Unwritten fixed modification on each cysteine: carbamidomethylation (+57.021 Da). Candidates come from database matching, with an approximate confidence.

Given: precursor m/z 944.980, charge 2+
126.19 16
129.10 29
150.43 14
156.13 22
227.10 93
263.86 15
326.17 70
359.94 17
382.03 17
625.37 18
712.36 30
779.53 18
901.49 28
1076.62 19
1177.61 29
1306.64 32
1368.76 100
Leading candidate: (+26)-EAVEKEFEPLLNWMK, probability 40%; else none of these, probability 60%
Observed mass: 1887.945 Da
Interpreted peaks:
y7 901.49
y9 1177.61
y10 1306.64
b2 227.10
b3 326.17
b6 712.36
y1-H2O 129.10

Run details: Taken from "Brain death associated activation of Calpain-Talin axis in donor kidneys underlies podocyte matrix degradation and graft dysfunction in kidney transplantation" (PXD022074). The sample comes from Homo sapiens. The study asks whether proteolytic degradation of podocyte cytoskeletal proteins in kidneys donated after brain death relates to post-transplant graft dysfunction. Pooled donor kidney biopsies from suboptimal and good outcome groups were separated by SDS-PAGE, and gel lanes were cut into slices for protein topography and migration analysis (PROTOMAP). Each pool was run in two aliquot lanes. Recorded for this sample: run type: fraction series; material: kidney cortex biopsy, pooled; fraction: gel slice 08. The protease here was trypsin. The peptides were measured on Q Exactive HF.